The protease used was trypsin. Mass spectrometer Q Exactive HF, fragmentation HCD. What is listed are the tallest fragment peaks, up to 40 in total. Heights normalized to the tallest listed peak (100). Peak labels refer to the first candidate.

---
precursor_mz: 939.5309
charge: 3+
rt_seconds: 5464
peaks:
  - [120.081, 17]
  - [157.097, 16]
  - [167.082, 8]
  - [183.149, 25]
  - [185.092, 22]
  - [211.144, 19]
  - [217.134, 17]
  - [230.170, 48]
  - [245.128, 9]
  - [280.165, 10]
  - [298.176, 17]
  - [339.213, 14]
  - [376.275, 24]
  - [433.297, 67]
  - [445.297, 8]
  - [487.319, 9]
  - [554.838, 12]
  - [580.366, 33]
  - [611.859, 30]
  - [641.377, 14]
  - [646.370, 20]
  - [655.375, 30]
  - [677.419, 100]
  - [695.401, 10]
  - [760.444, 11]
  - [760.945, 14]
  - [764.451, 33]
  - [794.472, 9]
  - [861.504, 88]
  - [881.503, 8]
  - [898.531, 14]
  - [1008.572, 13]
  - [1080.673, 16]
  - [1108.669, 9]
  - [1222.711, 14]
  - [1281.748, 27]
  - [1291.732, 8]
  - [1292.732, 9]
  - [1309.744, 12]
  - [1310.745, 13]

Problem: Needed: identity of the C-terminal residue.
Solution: Residue: lysine (K).

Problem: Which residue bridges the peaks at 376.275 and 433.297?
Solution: The interval measures 57.022 and matches glycine (G), residue mass 57.021.

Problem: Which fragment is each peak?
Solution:
y(1): 376.275
y(2): 433.297
y(3): 580.366
y(4): 677.419
y(4)(2+): 339.213
y(5): 764.451
y(6): 861.504
y(7): 1008.572
b(2): 487.319
b(7): 898.531
b(9): 1108.669
b(9)(2+): 554.838
b(10): 1222.711
b(10)(2+): 611.859
b(11): 1309.744
b(11)(2+): 655.375
b(13)(2+): 760.444
b(5)-NH3: 695.401
b(6)-NH3: 794.472
b(7)-NH3: 881.503
b(11)-H2O: 1291.732
b(11)-H2O(2+): 646.370
a(9): 1080.673
a(11): 1281.748
int. SP-CO: 157.097
int. SP-H2O: 167.082
int. PL-CO: 183.149
int. SP: 185.092
int. PL: 211.144
int. FP-CO: 217.134
int. FP: 245.128
int. SPL-H2O: 280.165
int. SPL: 298.176
Imm-F: 120.081
whole tag: 230.170
b(13)(2+) iso1: 760.945
b(11)-H2O iso1: 1292.732
b(11) iso1: 1310.745

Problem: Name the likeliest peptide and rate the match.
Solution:
1. [+229.1629]-TRPGAVSPLNSPLSTTFPSPFGK[+229.1629] (99%)

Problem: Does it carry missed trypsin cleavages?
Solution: There are none.

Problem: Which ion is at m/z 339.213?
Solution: m/z 339.213 corresponds to y(4)(2+), i.e. the last 4 residues (PFGK), charge 2+.

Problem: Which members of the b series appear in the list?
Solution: b2, b7, b9, b10, b11 and b13.

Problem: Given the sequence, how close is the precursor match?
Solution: The expected m/z is 939.5285, making the error +2.5 ppm.